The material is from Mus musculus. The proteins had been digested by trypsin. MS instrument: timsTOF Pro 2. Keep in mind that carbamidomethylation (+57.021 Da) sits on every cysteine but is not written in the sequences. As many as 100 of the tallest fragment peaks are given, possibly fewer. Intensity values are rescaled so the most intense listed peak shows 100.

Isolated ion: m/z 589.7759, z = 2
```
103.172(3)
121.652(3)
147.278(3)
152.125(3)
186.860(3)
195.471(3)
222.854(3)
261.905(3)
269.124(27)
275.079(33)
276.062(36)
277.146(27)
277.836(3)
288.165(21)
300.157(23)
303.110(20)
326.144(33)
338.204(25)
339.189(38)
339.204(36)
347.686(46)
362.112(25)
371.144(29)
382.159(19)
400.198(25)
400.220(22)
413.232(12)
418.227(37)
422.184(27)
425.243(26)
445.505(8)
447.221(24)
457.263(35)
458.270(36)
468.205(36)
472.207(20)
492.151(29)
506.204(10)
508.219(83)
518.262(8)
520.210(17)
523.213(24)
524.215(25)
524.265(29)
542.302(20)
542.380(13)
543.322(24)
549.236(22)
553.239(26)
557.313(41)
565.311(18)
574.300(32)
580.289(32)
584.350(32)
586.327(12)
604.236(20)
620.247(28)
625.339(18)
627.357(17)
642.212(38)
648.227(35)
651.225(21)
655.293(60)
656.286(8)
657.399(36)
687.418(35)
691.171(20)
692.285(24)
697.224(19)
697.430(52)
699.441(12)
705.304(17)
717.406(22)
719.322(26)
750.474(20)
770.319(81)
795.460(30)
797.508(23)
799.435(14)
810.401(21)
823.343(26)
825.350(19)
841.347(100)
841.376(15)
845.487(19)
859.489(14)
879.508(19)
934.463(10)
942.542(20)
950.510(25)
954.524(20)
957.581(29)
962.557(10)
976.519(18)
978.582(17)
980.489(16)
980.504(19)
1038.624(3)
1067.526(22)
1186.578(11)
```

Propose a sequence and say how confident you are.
{"[Gln->pyro-Glu]-QLLADFSCNK": 0.99}

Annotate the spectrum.
y4	508.219
y5	655.293
y6	770.319
y7	841.347
y9	1067.526
b3	338.204
b5	524.265
y7-H2O	823.343

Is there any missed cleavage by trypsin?
No missed sites.

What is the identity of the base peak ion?
m/z 841.347 is identified as y7, representing the last 7 residues (ADFSCNK), charge 1+.

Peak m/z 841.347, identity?
The signal at m/z 841.347 corresponds to y7, namely the last 7 residues (ADFSCNK), charge 1+.

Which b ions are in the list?
b3 and b5.